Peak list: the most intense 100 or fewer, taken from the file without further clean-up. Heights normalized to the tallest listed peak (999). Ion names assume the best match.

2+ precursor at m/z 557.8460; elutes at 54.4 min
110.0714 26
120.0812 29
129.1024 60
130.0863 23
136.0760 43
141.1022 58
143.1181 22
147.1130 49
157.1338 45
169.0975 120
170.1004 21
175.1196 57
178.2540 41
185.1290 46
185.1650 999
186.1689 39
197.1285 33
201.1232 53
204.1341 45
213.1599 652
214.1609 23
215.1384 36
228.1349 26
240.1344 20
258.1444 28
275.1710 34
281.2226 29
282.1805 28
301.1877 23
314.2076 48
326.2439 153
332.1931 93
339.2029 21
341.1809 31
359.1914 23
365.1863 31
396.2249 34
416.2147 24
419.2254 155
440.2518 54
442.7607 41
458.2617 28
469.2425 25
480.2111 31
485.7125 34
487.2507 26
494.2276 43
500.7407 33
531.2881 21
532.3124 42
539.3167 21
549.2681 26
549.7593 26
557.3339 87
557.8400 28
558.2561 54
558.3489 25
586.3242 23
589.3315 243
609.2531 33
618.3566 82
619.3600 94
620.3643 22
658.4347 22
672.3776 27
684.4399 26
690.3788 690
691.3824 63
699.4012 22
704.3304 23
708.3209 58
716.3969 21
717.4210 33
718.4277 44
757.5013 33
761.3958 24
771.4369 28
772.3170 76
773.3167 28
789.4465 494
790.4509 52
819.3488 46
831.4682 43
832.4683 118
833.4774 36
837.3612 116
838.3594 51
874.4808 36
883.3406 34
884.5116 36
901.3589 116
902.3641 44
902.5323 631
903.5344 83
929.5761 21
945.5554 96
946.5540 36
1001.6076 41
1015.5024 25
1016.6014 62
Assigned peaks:
m/z 129.1024: y1-H2O
m/z 130.0863: y1-NH3
m/z 147.1130: y1
m/z 185.1650: a2
m/z 186.1689: a2 iso1
m/z 201.1232: internal VT
m/z 204.1341: y2
m/z 213.1599: b2
m/z 214.1609: b2 iso1
m/z 258.1444: y3-NH3
m/z 275.1710: y3
m/z 314.2076: internal IVT
m/z 326.2439: b3
m/z 332.1931: y4
m/z 359.1914: internal TGLS
m/z 419.2254: y5
m/z 442.7607: y10-H2O^2
m/z 532.3124: y6
m/z 589.3315: y7
m/z 690.3788: y8
m/z 691.3824: y8 iso1
m/z 771.4369: y9-H2O
m/z 789.4465: y9
m/z 790.4509: y9 iso1
m/z 902.5323: y10
m/z 903.5344: y10 iso1
m/z 1001.6076: y11
Assignment: LVIVTGLSGAGK
Confidence: 99%
PTMs: none; Molecular formula: C50H91N13O15; Monoisotopic mass: 1113.6758 Da; Intensity explained: 62%; Backbone bonds with an ion: 11 of 11; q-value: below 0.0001; Precursor neutral mass: 1113.677 Da; Order taken from the database: none

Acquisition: In terms of species, the sample is from Moorella thermoacetica ATCC 39073. Cleaved with trypsin. Setup: Orbitrap Fusion Lumos, HCD.